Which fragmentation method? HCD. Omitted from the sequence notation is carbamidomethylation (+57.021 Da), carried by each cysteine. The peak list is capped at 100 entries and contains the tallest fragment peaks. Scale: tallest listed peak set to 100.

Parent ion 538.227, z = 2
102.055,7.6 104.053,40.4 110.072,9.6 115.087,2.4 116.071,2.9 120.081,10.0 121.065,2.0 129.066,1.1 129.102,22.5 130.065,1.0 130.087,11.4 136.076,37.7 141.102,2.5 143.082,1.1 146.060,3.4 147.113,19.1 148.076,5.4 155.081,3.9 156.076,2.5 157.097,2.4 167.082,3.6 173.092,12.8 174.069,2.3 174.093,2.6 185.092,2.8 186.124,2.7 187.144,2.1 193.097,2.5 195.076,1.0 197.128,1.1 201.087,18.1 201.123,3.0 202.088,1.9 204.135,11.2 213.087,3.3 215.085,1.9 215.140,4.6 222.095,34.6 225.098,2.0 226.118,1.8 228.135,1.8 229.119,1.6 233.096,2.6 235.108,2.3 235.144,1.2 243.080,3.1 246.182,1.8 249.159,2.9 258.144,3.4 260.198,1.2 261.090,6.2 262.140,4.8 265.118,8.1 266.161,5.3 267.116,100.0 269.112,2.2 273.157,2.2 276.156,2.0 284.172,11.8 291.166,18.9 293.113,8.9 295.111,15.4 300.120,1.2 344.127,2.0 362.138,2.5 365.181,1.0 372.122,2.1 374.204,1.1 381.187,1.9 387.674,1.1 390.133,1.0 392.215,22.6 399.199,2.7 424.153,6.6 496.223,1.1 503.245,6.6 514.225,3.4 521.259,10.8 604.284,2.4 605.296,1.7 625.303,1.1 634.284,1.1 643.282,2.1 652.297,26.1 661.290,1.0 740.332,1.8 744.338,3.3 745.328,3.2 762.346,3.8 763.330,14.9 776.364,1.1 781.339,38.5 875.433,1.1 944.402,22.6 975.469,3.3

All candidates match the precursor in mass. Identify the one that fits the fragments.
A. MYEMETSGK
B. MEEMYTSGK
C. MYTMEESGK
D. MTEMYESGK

(A)

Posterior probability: 0.99
Peak annotations: 102.055 = immonium E; 104.053 = immonium M; 129.102 = y1-H2O; 130.087 = y1-NH3; 136.076 = immonium Y; 147.113 = y1; 186.124 = y2-H2O; 204.135 = y2; 233.096 = int. EM-CO; 243.080 = int. EM-H2O; 261.090 = int. EM; 265.118 = int. YE-CO; 267.116 = a2; 273.157 = y3-H2O; 291.166 = y3; 293.113 = int. YE; 295.111 = b2; 344.127 = int. MET-H2O; 362.138 = int. MET; 372.122 = int. EME-H2O; 374.204 = y4-H2O; 390.133 = int. EME; 392.215 = y4; 424.153 = b3; 503.245 = y5-H2O; 521.259 = y5; 634.284 = y6-H2O; 652.297 = y6; 763.330 = y7-H2O; 781.339 = y7; 944.402 = y8